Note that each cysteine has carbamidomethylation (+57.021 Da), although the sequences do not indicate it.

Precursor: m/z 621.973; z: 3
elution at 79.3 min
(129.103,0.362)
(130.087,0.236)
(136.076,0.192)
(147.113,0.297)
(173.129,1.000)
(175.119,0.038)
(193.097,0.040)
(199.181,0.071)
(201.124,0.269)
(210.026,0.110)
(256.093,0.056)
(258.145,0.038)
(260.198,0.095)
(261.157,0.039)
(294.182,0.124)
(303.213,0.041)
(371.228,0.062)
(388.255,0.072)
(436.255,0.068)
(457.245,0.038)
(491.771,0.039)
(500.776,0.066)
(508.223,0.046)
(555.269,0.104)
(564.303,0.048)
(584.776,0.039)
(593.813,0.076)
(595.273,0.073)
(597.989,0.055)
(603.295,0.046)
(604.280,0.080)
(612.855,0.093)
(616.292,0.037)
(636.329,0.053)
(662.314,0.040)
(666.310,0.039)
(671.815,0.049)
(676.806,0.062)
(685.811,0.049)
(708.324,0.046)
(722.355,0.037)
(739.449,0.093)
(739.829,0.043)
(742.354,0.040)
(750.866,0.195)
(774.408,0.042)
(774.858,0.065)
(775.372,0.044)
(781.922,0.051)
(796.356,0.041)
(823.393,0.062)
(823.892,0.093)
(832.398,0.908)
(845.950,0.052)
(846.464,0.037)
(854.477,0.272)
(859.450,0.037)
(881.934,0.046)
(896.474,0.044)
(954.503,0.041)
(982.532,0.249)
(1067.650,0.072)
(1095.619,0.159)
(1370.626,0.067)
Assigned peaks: 129.103 -> y1-H2O, 130.087 -> y1-NH3, 136.076 -> immonium Y, 147.113 -> y1, 173.129 -> a2, 201.124 -> b2, 294.182 -> y2, 457.245 -> y3, 555.269 -> y13^3+, 603.295 -> b10^2+, 616.292 -> precursor-NH3^3+, 722.355 -> y11^2+, 742.354 -> y12-NH3^2+, 750.866 -> y12^2+, 823.393 -> y13-H2O^2+, 823.892 -> y13-NH3^2+, 832.398 -> y13^2+, 881.934 -> y14^2+
Assignment: TVYGNHTRFETTYFK, very strong, 99%
Mods: none
Chemical formula: C86H122N22O25
Theoretical neutral mass: 1862.8951 Da
Matched intensity: 57%
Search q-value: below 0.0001

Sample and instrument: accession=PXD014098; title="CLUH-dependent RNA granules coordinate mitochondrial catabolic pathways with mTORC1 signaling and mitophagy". Source species: Mus musculus. The study asks how the mRNA-binding protein CLUH organises mitochondrial metabolism in liver cells in response to nutrients. Label-free proteomics compared primary hepatocytes from liver-specific Cluh knockout mice and wild-type littermates, under basal glucose-rich medium and after 2 h of HBSS starvation. Sample conditions: material: primary hepatocytes; genotype: liver-specific Cluh knockout. The peptides come from proteins digested with trypsin. Note that the data were acquired on Q Exactive with HCD fragmentation.